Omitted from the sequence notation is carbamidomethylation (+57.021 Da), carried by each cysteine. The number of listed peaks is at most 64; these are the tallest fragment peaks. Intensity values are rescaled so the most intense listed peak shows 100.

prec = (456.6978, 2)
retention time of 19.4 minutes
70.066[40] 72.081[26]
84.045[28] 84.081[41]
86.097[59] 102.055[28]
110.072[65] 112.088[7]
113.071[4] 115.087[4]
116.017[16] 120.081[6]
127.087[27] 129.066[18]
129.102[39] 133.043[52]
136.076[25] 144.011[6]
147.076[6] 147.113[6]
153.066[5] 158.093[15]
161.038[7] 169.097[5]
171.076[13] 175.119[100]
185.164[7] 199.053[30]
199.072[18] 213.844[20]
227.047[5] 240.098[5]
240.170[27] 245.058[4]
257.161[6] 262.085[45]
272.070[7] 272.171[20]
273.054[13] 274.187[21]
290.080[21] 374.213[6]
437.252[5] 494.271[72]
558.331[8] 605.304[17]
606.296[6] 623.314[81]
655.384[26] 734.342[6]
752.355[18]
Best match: CEEGYVR - 99%
Elemental formula: C37H57N11O14S | Intensity explained: 51% | Bond coverage: 6 of 6 | Protein: Uncharacterized protein (DPMN_154730, A0A9D4FLN7) | Species: Dreissena polymorpha
Peak annotations: 175.119 = y1; 623.314 = y5; 494.271 = y4; 133.043 = a1; 262.085 = a2; 102.055 = imm E; 84.045 = imm E-H2O; 72.081 = imm V; 136.076 = imm Y; 290.080 = b2; 274.187 = y2; 752.355 = y6; 605.304 = y5-H2O; 158.093 = y1-NH3; 272.070 = b2-H2O; 112.088 = imm R-NH3; 257.161 = y2-NH3; 734.342 = y6-H2O; 437.252 = y3

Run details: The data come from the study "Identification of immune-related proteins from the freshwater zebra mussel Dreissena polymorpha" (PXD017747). Sample origin: Dreissena polymorpha. The protease here was trypsin. The mass spectrometer used for acquisition was Q Exactive HF.